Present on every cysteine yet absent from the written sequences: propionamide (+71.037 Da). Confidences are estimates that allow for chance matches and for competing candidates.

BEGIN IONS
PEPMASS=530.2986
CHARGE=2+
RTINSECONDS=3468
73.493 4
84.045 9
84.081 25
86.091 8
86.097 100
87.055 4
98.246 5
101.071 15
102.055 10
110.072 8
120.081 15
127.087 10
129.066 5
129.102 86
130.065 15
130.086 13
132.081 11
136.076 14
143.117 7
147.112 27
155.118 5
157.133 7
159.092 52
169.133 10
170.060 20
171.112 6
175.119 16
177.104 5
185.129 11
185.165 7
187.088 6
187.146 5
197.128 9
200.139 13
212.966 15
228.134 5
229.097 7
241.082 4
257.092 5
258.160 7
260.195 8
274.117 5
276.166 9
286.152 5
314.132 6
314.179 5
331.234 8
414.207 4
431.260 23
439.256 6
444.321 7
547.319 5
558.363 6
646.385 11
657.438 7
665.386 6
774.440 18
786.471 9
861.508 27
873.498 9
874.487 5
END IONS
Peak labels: 84.045 (immonium E-H2O), 84.081 (immonium K-NH3), 86.097 (immonium L/I), 87.055 (immonium N), 102.055 (immonium E), 129.102 (y1-H2O), 130.086 (y1-NH3), 147.112 (y1), 159.092 (immonium W), 260.195 (y2), 274.117 (b2), 331.234 (y3), 444.321 (y4), 558.363 (y5), 657.438 (y6), 786.471 (y7), 873.498 (y8)
Putative peptide: WSEVNIAIK (fairly confident)
Mods: none
Elemental formula: C49H78N12O14
Monoisotopic mass: 1058.5760 Da
Mass error: +6.2 ppm
Backbone bonds with an ion: 8 of 8
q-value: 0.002
Measured neutral mass: 1058.583 Da

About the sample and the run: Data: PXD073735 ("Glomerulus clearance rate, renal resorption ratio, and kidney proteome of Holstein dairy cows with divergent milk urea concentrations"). Biological source: Bos taurus. Enzyme used for proteolysis: trypsin. Acquisition was done on Q Exactive HF.